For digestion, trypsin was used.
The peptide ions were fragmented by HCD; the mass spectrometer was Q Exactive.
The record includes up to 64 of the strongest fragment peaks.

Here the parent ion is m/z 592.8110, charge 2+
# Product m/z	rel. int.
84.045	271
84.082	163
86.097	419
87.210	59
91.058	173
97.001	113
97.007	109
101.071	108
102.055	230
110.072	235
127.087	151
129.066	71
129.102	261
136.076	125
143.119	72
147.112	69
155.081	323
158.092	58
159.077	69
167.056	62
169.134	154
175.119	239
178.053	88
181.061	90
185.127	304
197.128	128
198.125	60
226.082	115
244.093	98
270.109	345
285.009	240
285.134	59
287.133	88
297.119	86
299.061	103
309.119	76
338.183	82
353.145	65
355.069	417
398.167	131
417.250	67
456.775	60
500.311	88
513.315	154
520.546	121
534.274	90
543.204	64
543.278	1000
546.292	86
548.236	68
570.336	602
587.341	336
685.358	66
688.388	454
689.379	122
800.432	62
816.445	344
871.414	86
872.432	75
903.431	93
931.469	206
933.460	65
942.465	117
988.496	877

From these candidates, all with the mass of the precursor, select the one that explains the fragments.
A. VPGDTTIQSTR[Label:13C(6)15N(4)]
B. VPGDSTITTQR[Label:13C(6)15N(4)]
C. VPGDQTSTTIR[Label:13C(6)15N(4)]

C

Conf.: confident, 99%
Assigned peaks: 84.045 -> imm. Q-NH3; 86.097 -> imm. L/I; 101.071 -> imm. Q; 169.134 -> a(2); 185.127 -> y(1); 197.128 -> b(2); 270.109 -> int(PGD); 398.167 -> int(PGDQ); 500.311 -> y(4); 534.274 -> y(10)-H2O^2+; 543.278 -> y(10)^2+; 587.341 -> y(5); 688.388 -> y(6); 816.445 -> y(7); 931.469 -> y(8); 988.496 -> y(9)